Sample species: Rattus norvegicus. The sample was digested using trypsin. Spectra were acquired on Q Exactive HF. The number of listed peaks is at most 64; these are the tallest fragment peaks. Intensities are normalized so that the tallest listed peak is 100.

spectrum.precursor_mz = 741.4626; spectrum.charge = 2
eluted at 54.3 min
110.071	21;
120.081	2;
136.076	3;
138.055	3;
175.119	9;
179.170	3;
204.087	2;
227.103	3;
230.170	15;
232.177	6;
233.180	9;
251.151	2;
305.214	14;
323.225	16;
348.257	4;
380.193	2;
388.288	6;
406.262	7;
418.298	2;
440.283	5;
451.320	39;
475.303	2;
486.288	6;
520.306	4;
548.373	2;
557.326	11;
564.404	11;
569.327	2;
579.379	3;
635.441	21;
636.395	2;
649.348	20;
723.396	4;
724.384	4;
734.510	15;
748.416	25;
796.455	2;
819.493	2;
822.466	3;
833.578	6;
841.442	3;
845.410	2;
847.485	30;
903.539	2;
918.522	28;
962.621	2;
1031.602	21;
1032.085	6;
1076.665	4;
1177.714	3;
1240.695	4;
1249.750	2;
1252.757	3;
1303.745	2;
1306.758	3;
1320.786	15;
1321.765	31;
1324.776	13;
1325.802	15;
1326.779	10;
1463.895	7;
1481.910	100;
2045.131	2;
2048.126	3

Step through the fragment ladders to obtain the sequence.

The precursor ion at m/z 741.4626 carries charge 2+, so its neutral mass is 1480.911 Da.

Starting from water plus a proton (19.018), the y series reads from the C-terminus:
y1 451.320: +432.302 = K(+304.21)
y2 564.404: +113.084 = L/I
y3 635.441: +71.037 = A
y4 734.510: +99.069 = V
y5 833.578: +99.068 = V
y6 962.621: +129.043 = E
y7 1076.665: +114.044 = N
Last y -> MH+ (whole peptide): 405.25 = T with the terminal +304.21

b ions, from the N-terminus, starting at a proton (1.007):
b1 406.262: +405.255 = T with the terminal +304.21
b2 520.306: +114.044 = N
b3 649.348: +129.042 = E
b4 748.416: +99.068 = V
b5 847.485: +99.069 = V
b6 918.522: +71.037 = A
b7 1031.602: +113.080 = L/I
Spacing between the final b ion and MH+ minus water: 432.31 = K(+304.21)

[TMTpro]-TNEVVAIK[TMTpro], calculated mass 1480.911 Da, is the peptide that was matched. The masses do not tell L from I, so that choice is not read from the ladders.

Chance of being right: 0.99
Peak labels: whole tag (305.214); b1 (406.262); y1 (451.320); b2 (520.306); y2 (564.404); y3 (635.441); b3 (649.348); y4 (734.510); b4 (748.416); a5 (819.493); y5 (833.578); b5 (847.485); b6 (918.522); y6 (962.621); b7 (1031.602); y7 (1076.665); parent (1481.910)